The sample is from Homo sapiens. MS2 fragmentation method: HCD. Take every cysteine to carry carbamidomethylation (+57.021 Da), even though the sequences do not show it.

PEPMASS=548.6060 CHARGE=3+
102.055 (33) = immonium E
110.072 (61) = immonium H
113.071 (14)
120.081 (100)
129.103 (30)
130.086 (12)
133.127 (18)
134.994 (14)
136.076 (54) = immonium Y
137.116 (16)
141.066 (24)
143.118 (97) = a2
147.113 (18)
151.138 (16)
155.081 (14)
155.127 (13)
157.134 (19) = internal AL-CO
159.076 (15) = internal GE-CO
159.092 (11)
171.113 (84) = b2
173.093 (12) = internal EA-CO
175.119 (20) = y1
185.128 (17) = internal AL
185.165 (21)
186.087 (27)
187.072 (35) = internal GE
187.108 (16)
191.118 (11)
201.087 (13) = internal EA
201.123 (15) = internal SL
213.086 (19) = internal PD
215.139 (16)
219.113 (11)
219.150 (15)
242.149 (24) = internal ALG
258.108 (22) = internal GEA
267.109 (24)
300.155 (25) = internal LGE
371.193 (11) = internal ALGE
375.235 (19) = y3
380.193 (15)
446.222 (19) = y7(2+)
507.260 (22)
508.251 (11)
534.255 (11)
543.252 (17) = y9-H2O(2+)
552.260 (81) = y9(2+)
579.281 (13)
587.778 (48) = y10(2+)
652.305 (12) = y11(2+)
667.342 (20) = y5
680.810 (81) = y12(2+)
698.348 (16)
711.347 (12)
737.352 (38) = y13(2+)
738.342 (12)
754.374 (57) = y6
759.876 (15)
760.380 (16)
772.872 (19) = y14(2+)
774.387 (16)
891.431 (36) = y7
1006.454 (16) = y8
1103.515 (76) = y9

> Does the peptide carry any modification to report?
No, none to report.

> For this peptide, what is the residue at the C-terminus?
Residue: arginine (R).

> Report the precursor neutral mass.
The neutral mass is 1642.796 Da, from (m/z − 1.00728) × 3.

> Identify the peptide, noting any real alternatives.
  VALGEAPDHSYESLR - very strong

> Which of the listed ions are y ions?
y1, y3, y5, y6, y7, y8, y9, y10, y11, y12, y13 and y14.